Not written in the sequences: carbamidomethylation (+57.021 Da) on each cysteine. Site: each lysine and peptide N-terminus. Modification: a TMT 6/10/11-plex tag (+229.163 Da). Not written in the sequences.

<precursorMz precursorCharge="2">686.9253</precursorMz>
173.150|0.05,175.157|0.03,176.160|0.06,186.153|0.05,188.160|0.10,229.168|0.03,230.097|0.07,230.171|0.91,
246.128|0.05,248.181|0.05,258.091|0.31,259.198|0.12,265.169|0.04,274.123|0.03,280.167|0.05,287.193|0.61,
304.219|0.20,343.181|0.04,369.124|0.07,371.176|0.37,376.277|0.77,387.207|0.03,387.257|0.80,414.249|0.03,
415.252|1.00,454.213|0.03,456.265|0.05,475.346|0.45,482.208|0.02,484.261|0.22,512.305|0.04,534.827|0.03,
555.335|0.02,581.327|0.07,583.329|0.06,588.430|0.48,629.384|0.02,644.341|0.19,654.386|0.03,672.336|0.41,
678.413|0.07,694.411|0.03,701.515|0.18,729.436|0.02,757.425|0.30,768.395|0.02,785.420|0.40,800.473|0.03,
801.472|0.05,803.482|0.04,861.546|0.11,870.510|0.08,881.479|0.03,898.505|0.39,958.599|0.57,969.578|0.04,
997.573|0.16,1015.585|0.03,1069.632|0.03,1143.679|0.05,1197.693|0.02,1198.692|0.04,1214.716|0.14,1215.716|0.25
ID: GQPCILVK
P(correct): 99%
Next best: none found
Modifications: only the fixed ones; Chemical formula: C56[13C]8H111N13[15N]2O15S; Theoretical neutral mass: 1371.8314 Da; Mass error: +3.4 ppm; Explained intensity: 84%; Bond coverage: 7 of 7; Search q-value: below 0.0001; Neutral mass: 1371.836 Da
Marked peaks: y1 376.277, y2 475.346, y3 588.430, y4 701.515, y5 861.546, y6 958.599, b1 287.193, b2 415.252, b3 512.305, b4 672.336, b5 785.420, b6 898.505, b7 997.573, y7-NH3 1069.632, b5-NH3 768.395, b6-NH3 881.479, a1 259.198, a2 387.257, a4 644.341, a5 757.425, a6 870.510, a7 969.578, prec-NH3^2+ 678.413, int. PC-CO 230.097, int. CI-CO 246.128, int. PC 258.091, int. CI 274.123, int. PCI 371.176, int. CIL 387.207, int. PCIL 484.261, int. PCILV 583.329, whole tag 230.171

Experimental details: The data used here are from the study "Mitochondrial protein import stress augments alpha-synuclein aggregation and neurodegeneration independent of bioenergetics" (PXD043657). The material is from Mus musculus. Sample conditions: material: spinal cord, Triton X-100 insoluble fraction; extract: 0.5% Triton X-100 insoluble fraction. Digestion: trypsin. Instrument: Orbitrap Fusion Lumos.